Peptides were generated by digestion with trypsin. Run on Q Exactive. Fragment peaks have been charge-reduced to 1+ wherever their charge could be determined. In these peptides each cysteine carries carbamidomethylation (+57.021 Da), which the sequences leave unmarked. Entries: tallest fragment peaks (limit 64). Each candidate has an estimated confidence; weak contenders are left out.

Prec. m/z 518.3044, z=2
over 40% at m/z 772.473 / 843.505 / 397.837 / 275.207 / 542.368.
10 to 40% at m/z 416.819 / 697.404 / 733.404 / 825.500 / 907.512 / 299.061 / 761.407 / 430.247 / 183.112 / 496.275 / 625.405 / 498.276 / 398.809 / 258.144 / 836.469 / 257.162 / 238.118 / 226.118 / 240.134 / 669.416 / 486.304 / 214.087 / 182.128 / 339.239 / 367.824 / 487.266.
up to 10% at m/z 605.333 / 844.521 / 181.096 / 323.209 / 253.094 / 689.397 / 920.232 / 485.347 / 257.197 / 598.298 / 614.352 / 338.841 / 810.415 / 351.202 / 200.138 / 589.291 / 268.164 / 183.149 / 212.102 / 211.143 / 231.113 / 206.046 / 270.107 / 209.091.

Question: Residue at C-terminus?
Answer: Lysine, K.

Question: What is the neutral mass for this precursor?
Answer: Neutral mass = 2 × (m/z − 1.00728) = 1034.594 Da.

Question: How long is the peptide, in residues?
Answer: Peptide length = 9 residues.

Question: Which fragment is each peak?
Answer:
ion	m/z
y2+	275.21
y4+	485.35
y5+	542.37
y6+	689.40
y7+	836.47
y8+	907.51
b2+	200.14
b7+	761.41
y2-H2O+	257.20
y6-CH4SO+	625.41
y7-CH4SO+	772.47
y8-CH4SO+	843.51
b2-H2O+	182.13
b2-NH3+	183.11
b4-CH4SO+	430.25
b5-CH4SO+	487.27
b7-CH4SO+	697.40
b8-CH4SO+	825.50
a7+	733.40
p-CH4SO++	486.30

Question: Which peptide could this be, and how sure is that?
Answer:
1) KAFM(ox)GPLKK (prob. 0.99)

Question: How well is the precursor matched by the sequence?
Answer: Error -0.4 ppm vs. calculated m/z 518.3046.